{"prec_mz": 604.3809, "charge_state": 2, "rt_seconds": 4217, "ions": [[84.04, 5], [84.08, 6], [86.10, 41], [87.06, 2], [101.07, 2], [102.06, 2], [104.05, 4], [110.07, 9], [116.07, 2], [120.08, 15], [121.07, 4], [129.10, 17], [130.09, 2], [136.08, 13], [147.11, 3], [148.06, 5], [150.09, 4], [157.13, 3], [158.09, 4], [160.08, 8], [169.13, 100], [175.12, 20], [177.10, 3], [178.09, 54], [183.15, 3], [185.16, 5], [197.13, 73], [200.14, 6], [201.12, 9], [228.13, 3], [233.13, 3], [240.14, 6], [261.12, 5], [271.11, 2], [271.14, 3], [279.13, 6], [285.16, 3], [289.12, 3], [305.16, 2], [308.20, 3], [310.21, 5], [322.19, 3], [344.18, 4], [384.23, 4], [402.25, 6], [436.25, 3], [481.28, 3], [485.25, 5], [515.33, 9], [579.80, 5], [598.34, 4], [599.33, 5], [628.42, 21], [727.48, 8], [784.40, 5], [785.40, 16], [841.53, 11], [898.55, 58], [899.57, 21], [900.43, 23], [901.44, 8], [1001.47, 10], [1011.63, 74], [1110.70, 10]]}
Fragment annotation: 175.12 y1, 402.25 y3, 515.33 y4, 628.42 y5, 727.48 y6, 841.53 y7, 898.55 y8, 1011.63 y9, 1110.70 y10, 197.13 b2, 310.21 b3, 481.28 b5, 158.09 y1-NH3, 169.13 a2, 200.14 internal QV-CO, 228.13 internal QV, 271.14 internal GNV, 285.16 internal IGN, 384.23 internal VIGN, 84.04 imm(Q-NH3), 86.10 imm(L/I), 87.06 imm(N), 101.07 imm(Q)
Match: PVIGNVLLQVR
Posterior probability: 0.99
Lower-ranked matches: none
Formula: C55H98N16O14
Precursor error: +2.0 ppm
Explained intensity: 60%
Bond coverage: 9 of 10
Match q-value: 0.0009
Protein: Uncharacterized protein (DPMN_108715, A0A9D4K9F4)
Protein's organism: Dreissena polymorpha
Precursor neutral mass: 1206.747 Da

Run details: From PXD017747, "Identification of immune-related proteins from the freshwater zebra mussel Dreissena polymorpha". This one is from Dreissena polymorpha. The digest was prepared with trypsin. Instrument | Q Exactive HF.